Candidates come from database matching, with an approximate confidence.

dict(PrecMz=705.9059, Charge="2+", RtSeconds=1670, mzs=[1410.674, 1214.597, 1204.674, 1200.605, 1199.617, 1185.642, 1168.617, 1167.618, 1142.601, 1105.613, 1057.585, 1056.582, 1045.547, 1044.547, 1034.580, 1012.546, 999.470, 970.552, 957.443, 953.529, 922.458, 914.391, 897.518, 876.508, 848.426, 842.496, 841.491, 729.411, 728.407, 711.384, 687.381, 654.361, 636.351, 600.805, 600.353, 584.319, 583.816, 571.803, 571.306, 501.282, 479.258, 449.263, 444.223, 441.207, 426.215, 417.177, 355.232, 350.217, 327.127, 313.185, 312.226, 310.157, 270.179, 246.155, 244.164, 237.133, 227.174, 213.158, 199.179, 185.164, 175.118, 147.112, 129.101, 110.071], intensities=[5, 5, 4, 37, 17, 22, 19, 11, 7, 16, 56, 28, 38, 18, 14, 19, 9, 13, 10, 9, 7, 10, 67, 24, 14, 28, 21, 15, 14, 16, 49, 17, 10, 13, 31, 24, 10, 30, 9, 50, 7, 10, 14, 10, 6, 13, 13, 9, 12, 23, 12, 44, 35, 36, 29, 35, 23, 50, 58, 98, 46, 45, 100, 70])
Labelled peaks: 147.112 y1, 501.282 y2, 600.353 y3, 728.407 y4, 841.491 y5, 1056.582 y7, 227.174 b2, 355.232 b3, 129.101 y1-H2O, 711.384 y4-NH3, 1167.618 y8-NH3, 583.816 y8-H2O²⁺, 199.179 a2
Candidate sequences:
1. LLQSQLQVK[Biotin]K, high
Modifications: biotinylation on K9; Calculated monoisotopic mass: 1409.8065 Da; Precursor mass error: -6.5 ppm; Explained intensity: 26%; Bond coverage: 7 of 9; Protein match: Splicing factor 45 (RBM17, Q96I25); Location: 25-34; Protein's organism: Homo sapiens; Residues whose order the peaks leave open: S4-Q5

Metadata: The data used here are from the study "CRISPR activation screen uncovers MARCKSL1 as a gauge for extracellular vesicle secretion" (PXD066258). Biological source: Homo sapiens. Digestion of the proteins employed trypsin. Precursor fragmentation: HCD.